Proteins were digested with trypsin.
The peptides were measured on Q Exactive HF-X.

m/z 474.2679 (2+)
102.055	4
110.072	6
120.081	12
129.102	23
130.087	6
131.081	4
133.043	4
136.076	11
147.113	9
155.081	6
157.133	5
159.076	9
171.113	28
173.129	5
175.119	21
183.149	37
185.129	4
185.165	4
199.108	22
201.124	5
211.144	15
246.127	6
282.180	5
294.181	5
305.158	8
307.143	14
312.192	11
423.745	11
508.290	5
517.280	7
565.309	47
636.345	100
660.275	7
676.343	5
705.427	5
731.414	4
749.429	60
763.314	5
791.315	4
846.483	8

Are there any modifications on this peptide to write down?
No, there is none to report.

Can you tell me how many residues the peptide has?
The peptide is 9 residues long.

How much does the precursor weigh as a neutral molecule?
The neutral mass is 946.521 Da, from (m/z − 1.00728) × 2.

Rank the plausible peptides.
  TPLAGSVFR: 99%

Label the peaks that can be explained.
- 120.081: immonium F
- 157.133: internal LA-28
- 171.113: a2
- 175.119: y1
- 183.149: internal PL-28
- 185.129: internal LA
- 199.108: b2
- 211.144: internal PL
- 282.180: internal PLA
- 294.181: b3-18
- 305.158: y2-17
- 312.192: b3
- 423.745: y8^2
- 508.290: y4
- 565.309: y5
- 636.345: y6
- 731.414: y7-18
- 749.429: y7
- 846.483: y8

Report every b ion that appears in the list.
b2 and b3.

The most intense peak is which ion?
m/z 636.345 is y6: the last 6 residues (AGSVFR), charge 1+.

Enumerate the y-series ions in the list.
y1, y4, y5, y6, y7 and y8.

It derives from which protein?
Regucalcin (DPMN_192708, A0A9D4BFX8, Dreissena polymorpha), residues 280 to 288.